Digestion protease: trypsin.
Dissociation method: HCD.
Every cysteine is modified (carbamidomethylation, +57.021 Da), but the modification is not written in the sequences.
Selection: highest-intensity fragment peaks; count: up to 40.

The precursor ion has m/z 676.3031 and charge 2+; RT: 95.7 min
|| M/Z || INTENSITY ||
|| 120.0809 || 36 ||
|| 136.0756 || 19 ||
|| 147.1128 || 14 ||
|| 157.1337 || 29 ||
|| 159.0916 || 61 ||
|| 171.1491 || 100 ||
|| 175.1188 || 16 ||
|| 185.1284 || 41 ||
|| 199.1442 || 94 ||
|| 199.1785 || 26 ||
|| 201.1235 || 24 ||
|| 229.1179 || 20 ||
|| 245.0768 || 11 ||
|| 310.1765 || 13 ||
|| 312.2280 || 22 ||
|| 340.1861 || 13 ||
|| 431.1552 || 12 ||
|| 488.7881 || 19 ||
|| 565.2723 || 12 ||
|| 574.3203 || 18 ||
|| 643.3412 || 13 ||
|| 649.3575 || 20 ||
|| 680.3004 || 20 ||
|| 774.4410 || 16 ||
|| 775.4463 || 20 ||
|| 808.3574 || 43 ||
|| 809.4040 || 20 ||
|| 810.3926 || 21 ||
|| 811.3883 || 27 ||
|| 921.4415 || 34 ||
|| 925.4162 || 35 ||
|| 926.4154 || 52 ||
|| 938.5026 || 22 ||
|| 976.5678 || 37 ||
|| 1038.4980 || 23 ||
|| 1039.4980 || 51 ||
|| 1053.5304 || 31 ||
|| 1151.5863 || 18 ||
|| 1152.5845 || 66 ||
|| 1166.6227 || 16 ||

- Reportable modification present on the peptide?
  No modification to report.

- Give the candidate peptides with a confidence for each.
  #1 DEWLQDQFDR (firm, 99%)

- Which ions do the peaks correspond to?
  immonium F 120.0809
immonium W 159.0916
y1 175.1188
b2 245.0768
b3 431.1552
y4 565.2723
y5 680.3004
y6 808.3574
y7 921.4415

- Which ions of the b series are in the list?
  b2 and b3.

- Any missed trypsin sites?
  Zero.

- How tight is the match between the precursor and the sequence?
  Referenced to the computed m/z of 676.2993, the error is +5.6 ppm.